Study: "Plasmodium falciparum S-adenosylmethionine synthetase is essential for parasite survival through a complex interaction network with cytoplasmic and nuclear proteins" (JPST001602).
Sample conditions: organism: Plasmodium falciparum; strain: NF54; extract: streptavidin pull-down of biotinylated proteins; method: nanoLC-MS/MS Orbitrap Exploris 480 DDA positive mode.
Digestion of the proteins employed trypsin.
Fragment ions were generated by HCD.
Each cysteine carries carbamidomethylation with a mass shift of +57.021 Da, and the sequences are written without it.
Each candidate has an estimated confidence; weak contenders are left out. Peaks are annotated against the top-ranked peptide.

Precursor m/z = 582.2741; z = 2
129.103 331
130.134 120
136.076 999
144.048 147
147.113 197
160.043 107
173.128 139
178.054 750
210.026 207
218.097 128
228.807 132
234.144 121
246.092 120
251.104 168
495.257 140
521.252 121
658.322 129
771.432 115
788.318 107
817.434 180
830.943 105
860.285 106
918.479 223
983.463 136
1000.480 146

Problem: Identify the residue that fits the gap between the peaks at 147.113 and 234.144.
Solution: Taking the difference yields 87.031, in agreement with serine (S), residue mass 87.032.

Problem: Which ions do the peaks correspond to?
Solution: 136.076 Imm-Y, 129.103 y1-H2O, 147.113 y1, 251.104 a2, 1000.480 y8, 495.257 y4, 658.322 y5, 234.144 y2

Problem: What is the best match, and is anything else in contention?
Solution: YDNLYFNSK [almost certain]

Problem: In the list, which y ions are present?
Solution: y1, y2, y4, y5 and y8.